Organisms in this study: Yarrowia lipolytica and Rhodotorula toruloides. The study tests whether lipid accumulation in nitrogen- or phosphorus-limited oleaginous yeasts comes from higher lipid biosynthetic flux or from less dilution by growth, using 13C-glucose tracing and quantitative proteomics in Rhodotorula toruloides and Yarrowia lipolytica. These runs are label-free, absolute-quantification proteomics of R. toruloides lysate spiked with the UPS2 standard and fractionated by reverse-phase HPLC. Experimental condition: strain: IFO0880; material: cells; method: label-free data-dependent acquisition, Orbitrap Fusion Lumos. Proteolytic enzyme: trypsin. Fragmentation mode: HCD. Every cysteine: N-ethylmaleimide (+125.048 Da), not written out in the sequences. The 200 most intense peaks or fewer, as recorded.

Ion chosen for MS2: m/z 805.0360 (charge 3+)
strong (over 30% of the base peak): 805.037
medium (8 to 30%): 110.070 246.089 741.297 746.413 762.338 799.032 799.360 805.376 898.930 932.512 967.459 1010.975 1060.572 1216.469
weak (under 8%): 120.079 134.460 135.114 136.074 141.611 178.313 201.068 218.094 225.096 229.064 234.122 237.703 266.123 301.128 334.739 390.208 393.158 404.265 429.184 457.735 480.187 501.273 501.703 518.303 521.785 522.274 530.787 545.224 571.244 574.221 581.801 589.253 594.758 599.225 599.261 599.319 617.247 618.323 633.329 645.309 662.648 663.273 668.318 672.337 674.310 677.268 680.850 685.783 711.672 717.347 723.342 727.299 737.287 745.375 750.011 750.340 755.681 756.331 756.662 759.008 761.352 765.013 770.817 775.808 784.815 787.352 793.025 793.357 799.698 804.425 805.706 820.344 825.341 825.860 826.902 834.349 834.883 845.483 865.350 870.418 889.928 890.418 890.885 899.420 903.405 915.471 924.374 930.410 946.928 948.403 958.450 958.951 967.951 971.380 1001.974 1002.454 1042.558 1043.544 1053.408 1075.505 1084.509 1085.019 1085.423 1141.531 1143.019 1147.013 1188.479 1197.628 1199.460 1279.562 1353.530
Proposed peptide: MNFSHGSYEYHQSVIDNTRK
Match confidence: 99%
Other possibilities: none found
Modified residues: none; Elemental formula: C104H153N31O34S; Mass error: -2.3 ppm; Intensity explained: 82%; Backbone bonds with an ion: 17 of 19; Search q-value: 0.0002
Annotated peaks: 404.265 y3, 518.303 y4, 633.329 y5, 746.413 y6, 845.483 y7, 932.512 y8, 1060.572 y9, 530.787 y9(2+), 1197.628 y10, 599.319 y10(2+), 680.850 y11(2+), 745.375 y12(2+), 826.902 y13(2+), 870.418 y14(2+), 898.930 y15(2+), 967.459 y16(2+), 1010.975 y17(2+), 1084.509 y18(2+), 723.342 y18(3+), 1141.531 y19(2+), 761.352 y19(3+), 246.089 b2, 393.158 b3, 480.187 b4, 617.247 b5, 1053.408 b9, 1216.469 b10, 1353.530 b11, 677.268 b11(2+), 741.297 b12(2+), 784.815 b13(2+), 834.349 b14(2+), 890.885 b15(2+), 948.403 b16(2+), 501.273 y4-NH3, 1042.558 y9-H2O, 1043.544 y9-NH3, 521.785 y9-H2O(2+), 522.274 y9-NH3(2+), 672.337 y11-NH3(2+), 889.928 y15-H2O(2+), 890.418 y15-NH3(2+), 958.450 y16-H2O(2+), 1001.974 y17-H2O(2+), 1002.454 y17-NH3(2+), 1075.505 y18-H2O(2+), 229.064 b2-NH3, 775.808 b13-H2O(2+), 825.341 b14-H2O(2+), 218.094 a2, 589.253 a5, 1188.479 a10, 799.032 precursor-H2O(3+), 805.037 precursor(3+), 225.096 internal SH, 266.123 internal HQ, 301.128 internal YH, 429.184 internal YHQ, 110.070 imm H, 120.079 imm F, 136.074 imm Y, 799.360 precursor-H2O(3+) iso1, 799.698 precursor-H2O(3+) iso2, 805.376 precursor(3+) iso1, 805.706 precursor(3+) iso2, 958.951 y16-H2O(2+) iso1, 1085.019 y18(2+) iso1